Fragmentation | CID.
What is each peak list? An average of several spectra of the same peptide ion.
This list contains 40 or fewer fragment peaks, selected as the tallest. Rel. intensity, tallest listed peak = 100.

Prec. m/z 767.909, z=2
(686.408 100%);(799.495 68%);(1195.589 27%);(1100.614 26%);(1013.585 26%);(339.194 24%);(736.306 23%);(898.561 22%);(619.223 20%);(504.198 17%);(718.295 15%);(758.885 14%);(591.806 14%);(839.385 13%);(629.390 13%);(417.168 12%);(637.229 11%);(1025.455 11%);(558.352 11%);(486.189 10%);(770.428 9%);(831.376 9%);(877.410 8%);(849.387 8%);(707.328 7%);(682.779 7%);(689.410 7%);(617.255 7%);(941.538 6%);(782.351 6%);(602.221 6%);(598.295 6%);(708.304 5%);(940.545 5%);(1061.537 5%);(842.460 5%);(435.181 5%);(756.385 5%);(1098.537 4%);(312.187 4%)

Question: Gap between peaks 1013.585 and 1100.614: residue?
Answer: Delta = 87.029; match: serine (S) (residue mass 87.032).

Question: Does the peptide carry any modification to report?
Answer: No, none to report.

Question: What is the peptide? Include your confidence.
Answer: EASFSDVLGAQLVAK
Confidence: secure
Competing matches: none close

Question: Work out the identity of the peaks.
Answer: 686.408 is y7; 799.495 is y8; 1100.614 is y11; 1013.585 is y10; 736.306 is b7; 898.561 is y9; 619.223 is b6-H2O; 504.198 is b5-H2O; 718.295 is b7-H2O; 758.885 is p-H2O^2+; 629.390 is y6; 417.168 is b4-H2O; 558.352 is y5; 831.376 is b8-H2O; 849.387 is b8; 708.304 is a7; 435.181 is b4

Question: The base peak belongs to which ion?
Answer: m/z 686.408 is y7: the last 7 residues (GAQLVAK), charge 1+.